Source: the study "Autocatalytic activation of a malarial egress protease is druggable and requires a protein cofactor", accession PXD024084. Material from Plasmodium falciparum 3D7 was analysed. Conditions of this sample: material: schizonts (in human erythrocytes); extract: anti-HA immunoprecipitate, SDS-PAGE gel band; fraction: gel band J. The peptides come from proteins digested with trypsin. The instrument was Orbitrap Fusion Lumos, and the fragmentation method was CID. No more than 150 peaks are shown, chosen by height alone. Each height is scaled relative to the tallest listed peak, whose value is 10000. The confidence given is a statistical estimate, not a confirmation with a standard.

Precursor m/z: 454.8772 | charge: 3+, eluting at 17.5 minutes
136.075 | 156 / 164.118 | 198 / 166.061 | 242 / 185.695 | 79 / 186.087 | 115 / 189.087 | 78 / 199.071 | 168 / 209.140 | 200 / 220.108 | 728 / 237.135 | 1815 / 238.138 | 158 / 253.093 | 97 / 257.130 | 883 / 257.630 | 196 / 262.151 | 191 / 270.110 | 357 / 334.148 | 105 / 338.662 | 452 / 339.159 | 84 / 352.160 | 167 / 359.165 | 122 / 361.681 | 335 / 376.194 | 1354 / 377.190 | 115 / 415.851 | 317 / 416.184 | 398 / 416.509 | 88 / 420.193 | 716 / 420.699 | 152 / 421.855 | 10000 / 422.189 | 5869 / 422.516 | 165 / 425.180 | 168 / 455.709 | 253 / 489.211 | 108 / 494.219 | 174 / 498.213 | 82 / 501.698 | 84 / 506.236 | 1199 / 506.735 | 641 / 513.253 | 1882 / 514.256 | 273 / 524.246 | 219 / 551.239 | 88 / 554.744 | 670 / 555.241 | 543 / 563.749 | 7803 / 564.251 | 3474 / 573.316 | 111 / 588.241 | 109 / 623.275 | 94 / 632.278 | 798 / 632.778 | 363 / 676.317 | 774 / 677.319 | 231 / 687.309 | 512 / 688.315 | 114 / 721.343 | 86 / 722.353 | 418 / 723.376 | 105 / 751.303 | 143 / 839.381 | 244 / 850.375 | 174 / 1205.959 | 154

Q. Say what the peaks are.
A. y2 262.151, y3 376.194, y4 513.253, y4 2+ 257.130, y5 676.317, y5 2+ 338.662, y6 839.381, y6 2+ 420.193, y8 2+ 506.236, y9 2+ 563.749, y10 2+ 632.278, y10 3+ 421.855, b2 237.135, b3 352.160, b5 524.246, b6 687.309, b7 850.375, b8 2+ 494.219, b9 2+ 551.239, y3-NH3 359.165, y9-H2O 2+ 554.744, y10-H2O 2+ 623.275, b3-H2O 334.148, a2 209.140, internal-HD 253.093, internal-HDTA 425.180, imm. Y 136.075, b2 M+1 238.138, y4 2+ M+1 257.630, y10 3+ M+1 422.189, y8 2+ M+1 506.735, y4 M+1 514.256, y9-H2O 2+ M+1 555.241, y9 2+ M+1 564.251, y10 2+ M+1 632.778, y5 M+1 677.319, b6 M+1 688.315

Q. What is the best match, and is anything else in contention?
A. VHDTAYYHNSR
ID confidence: high, 99%
Close rivals: nothing close